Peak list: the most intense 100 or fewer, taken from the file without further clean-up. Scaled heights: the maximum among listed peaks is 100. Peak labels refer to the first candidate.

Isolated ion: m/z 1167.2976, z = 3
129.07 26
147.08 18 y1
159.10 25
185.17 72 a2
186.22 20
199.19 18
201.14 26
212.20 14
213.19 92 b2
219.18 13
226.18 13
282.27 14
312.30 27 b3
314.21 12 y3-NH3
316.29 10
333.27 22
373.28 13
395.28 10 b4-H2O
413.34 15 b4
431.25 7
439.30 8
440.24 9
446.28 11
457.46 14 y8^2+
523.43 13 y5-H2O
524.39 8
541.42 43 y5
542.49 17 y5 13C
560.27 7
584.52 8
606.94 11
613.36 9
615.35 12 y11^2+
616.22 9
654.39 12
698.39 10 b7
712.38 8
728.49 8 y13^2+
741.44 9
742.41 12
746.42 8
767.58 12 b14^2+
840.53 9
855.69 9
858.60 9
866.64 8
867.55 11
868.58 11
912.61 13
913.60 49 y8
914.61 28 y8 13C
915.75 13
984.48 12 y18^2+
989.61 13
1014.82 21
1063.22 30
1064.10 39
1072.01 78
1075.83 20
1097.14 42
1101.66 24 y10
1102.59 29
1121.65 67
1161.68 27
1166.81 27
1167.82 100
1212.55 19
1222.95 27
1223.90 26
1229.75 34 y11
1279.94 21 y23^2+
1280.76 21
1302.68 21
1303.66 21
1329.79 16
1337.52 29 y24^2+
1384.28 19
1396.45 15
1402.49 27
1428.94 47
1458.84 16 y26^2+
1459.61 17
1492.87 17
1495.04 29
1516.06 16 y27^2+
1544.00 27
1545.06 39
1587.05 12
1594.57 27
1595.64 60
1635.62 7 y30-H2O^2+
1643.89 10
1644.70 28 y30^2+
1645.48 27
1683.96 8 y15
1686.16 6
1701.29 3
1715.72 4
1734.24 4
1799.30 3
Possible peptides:
#1 IVVTGNNEDISFSR(cit)PADLDLIQSTPFKPLALK [possible, 60%]
#2 IVVTGNNEDISFSRPADLDLIQSTPFKPLALK at M+1 [unlikely, 10%]
Deamidation and a 13C precursor both add about 1 Da.

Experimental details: The biological material was derived from Mus musculus. Experimental condition: strain: Swiss; material: brain synaptic membrane fraction; time: postnatal day 15; extract: immunoprecipitation, on-bead tryptic digest. Protein cleavage by trypsin. These are HCD spectra acquired on Orbitrap Fusion Lumos. Fragments were measured at unit resolution, so match them within 0.5 m/z.